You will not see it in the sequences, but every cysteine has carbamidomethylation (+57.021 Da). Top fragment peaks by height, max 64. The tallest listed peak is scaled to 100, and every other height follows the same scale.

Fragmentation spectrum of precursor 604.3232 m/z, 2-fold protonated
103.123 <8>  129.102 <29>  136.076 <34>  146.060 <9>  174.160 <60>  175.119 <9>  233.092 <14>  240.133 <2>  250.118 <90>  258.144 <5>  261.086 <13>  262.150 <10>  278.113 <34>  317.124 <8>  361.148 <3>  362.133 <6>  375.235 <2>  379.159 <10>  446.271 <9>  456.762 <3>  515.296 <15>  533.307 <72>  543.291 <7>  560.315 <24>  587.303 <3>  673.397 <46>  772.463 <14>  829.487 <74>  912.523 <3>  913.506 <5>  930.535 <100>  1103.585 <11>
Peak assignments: 175.12 y1 +R | 262.15 y2 +S | 375.24 y3 +I | 446.27 y4 +A | 560.32 y5 +N | 673.40 y6 +L | 772.46 y7 +V | 829.49 y8 +G | 930.54 y9 +T | 278.11 b2 +NY | 379.16 b3 +T | 543.29 y5-NH3 | 912.52 y9-H2O | 913.51 y9-NH3 | 456.76 y9-H2O++ | 261.09 b2-NH3 | 361.15 b3-H2O | 362.13 b3-NH3 | 250.12 a2 | 240.13 TGV-H2O internal | 258.14 TGV internal | 136.08 immonium Y
ID: NYTGVLNAISR, 99%
Modified residues: none; Chemical formula: C52H86N16O17; Calculated monoisotopic mass: 1206.6357 Da; Matched intensity: 69%; Bond coverage: 9 of 10; Source protein: 2-oxoglutarate/malate translocase OMT (BN1205_021420, B6KDT4); Order not fixed by the main ion series: N1-Y2

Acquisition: The sample was obtained from Toxoplasma gondii RH. Sample conditions: strain: RH Δku80 TATi; material: tachyzoites; treatment: biotin; dose: 150 µM; time: 24 h; medium: ED1 medium in human foreskin fibroblasts; extract: streptavidin pulldown. Digestion was done with trypsin. Instrument of acquisition: Q Exactive.